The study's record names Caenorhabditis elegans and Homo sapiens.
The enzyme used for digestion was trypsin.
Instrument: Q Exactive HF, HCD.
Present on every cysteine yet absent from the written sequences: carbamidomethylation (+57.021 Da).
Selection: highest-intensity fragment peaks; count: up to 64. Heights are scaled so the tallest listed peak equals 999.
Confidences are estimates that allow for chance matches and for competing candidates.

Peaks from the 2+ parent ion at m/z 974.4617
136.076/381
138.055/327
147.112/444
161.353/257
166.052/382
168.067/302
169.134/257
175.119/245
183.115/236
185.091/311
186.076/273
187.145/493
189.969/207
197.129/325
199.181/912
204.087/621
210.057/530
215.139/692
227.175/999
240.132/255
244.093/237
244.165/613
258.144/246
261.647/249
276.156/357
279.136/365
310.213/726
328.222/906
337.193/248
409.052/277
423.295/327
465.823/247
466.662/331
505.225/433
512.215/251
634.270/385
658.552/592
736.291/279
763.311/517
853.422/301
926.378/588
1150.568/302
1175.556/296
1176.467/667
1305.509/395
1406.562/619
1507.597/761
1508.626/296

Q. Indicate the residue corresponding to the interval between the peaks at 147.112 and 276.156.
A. The match is glutamate (E): gap 129.044, residue mass 129.043.

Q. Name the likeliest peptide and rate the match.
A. LLTLTTESYYEENDEK
Conf.: confident, 99%

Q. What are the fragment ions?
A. y1 = 147.11; y2 = 276.16; y4 = 505.23; y5 = 634.27; y6 = 763.31; y7 = 926.38; y9 = 1176.47; y10 = 1305.51; y11 = 1406.56; y12 = 1507.60; b2 = 227.18; b3 = 328.22; y2-H2O = 258.14; b3-H2O = 310.21; b4-H2O = 423.30; a2 = 199.18; int(LT-CO) = 187.15; int(LT-H2O) = 197.13; int(LT) = 215.14; int(EN) = 244.09; Y immonium = 136.08